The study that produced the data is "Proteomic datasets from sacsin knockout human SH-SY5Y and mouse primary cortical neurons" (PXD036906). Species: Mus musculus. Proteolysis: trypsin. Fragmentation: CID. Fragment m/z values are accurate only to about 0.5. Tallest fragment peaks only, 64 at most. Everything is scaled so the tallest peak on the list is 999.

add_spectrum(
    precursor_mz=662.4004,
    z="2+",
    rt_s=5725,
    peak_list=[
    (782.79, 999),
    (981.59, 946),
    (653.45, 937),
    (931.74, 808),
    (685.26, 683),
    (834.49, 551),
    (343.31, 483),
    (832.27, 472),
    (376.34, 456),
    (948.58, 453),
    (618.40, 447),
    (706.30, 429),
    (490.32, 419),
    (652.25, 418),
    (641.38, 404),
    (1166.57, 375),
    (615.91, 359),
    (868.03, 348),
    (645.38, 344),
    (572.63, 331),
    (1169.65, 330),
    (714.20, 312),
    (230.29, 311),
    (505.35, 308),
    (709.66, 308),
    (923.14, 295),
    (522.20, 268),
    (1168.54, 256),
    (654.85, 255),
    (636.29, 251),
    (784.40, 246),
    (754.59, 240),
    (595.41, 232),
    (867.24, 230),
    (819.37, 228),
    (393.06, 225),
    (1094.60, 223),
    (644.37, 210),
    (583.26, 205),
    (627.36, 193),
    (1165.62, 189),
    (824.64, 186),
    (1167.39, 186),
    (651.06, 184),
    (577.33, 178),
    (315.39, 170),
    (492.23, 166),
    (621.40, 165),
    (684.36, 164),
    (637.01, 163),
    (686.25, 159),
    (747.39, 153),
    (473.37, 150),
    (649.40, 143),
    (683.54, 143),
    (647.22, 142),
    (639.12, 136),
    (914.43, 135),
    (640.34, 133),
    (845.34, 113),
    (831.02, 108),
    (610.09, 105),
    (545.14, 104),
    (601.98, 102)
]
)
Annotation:
a_1 315.39
b_1 343.31
y_1 376.34
b_2 490.32
y_2 505.35
b_3 577.33
y_3 618.40
prec-18(2+) 653.45
b_4 706.30
y_4 747.39
b_5 819.37
y_5 834.49
b_6 948.58
y_6 981.59
Peptide: (tmt)-LFSEIEK(tmt)
ID confidence: 99%
Lower-ranked matches: -
PTMs: a TMT 6/10/11-plex tag on the N-terminus and a TMT 6/10/11-plex tag on K7
Chemical formula: C56[13C]8H104N10[15N]2O17
Theoretical neutral mass: 1322.7851 Da
Mass error: +0.8 ppm
Matched intensity: 32%
Cleavages seen: 6 of 6
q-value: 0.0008
Source protein: Myotubularin-related protein 13 (Sbf2, E9PXF8)
Organism: Mus musculus
Residues whose order the peaks leave open: none